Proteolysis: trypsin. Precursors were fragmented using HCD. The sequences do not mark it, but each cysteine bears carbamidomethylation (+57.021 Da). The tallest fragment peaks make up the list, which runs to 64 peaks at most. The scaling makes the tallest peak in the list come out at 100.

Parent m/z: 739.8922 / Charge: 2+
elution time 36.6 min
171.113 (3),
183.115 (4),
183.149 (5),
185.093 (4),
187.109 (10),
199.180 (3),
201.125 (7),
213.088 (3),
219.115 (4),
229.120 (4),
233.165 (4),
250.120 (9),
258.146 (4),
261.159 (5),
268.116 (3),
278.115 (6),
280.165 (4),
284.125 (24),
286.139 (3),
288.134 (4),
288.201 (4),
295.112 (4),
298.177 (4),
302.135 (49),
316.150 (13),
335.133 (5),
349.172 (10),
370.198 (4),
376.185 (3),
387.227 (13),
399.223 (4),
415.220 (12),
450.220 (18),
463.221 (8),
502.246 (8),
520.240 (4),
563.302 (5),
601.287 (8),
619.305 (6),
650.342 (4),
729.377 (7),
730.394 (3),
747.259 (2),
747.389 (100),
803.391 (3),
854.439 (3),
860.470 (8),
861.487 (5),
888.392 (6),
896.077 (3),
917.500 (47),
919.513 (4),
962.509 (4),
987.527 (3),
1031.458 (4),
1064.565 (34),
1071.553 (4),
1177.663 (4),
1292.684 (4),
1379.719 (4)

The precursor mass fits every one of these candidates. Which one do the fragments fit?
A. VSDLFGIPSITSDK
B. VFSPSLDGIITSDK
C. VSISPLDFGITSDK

The peptide is VSDLFGIPSITSDK (A).

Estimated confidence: 99%
Assigned peaks: 171.11 internal GI, 183.12 internal SI-H2O, 185.09 internal PS, 187.11 b2, 201.13 internal SI, 229.12 internal DL, 233.17 internal LF-CO, 261.16 internal LF, 280.17 internal IPS-H2O, 284.13 b3-H2O, 298.18 internal IPS, 302.14 b3, 316.15 internal SDL, 349.17 y3, 376.19 internal DLF, 387.23 a4, 399.22 internal PSIT, 415.22 b4, 450.22 y4, 463.22 internal SDLF, 563.30 y5, 601.29 b6-H2O, 619.31 b6, 650.34 y6, 729.38 y7-H2O, 747.39 y7, 860.47 y8, 917.50 y9, 1064.57 y10, 1177.66 y11, 1292.68 y12, 1379.72 y13